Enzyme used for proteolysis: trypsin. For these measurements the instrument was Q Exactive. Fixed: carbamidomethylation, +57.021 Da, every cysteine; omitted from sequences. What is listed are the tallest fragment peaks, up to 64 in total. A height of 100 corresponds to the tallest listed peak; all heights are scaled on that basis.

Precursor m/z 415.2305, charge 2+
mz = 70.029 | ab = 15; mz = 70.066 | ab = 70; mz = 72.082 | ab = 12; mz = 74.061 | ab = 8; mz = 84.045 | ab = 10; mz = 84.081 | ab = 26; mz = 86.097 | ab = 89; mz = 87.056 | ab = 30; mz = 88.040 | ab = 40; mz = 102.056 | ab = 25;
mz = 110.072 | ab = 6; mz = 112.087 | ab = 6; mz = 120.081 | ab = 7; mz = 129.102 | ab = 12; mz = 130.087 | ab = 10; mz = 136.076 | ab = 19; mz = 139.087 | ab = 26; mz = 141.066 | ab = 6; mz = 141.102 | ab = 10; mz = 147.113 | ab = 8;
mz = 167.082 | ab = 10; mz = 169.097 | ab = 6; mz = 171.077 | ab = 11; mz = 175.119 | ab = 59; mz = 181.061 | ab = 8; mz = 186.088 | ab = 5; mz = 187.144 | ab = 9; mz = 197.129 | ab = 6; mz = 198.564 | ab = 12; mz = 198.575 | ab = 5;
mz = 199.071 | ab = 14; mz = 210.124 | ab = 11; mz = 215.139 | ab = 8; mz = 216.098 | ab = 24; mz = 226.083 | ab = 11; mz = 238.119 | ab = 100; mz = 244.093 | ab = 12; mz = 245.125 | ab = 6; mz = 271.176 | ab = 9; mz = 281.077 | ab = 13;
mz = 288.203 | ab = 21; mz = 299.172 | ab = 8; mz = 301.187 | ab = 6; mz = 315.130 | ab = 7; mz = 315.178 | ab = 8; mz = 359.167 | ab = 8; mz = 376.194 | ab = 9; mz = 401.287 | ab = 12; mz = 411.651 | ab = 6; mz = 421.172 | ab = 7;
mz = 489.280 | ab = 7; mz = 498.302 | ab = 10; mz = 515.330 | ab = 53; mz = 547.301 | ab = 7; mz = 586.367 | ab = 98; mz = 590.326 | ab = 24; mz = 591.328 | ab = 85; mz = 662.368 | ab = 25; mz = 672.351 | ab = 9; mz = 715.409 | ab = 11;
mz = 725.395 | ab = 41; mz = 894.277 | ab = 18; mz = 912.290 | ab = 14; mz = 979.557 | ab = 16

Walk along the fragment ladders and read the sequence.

Since the precursor at m/z 415.2305 has charge 2+, its neutral mass is 828.446 Da.

We read the y series from the C-terminus, starting from water plus a proton (19.018):
y1 175.119: +156.101 = R
y2 288.203: +113.084 = L/I
y3 401.287: +113.084 = L/I
y4 515.330: +114.043 = N
y5 586.367: +71.037 = A
y6 715.409: +129.042 = E
From the final y ion to the full peptide (MH+): 114.04 = N

b series | from N-terminus | start H+ (1.007):
b2 244.093: +243.086 = a gap that may be D + Q, or E + N, or G + W (this step gives no order)
b3 315.130: +71.037 = A

The match is the peptide NEANLLR. Its calculated mass is 828.445 Da. Telling L from I takes more than these masses.

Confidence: confident
Fragment annotation: 84.045 (immonium E-H2O), 86.097 (immonium L/I), 87.056 (a1), 102.056 (immonium E), 112.087 (immonium R-NH3), 175.119 (y1), 216.098 (a2), 226.083 (b2-H2O), 244.093 (b2), 271.176 (y2-NH3), 288.203 (y2), 299.172 (int ANL), 315.130 (b3), 401.287 (y3), 498.302 (y4-NH3), 515.330 (y4), 586.367 (y5), 715.409 (y6)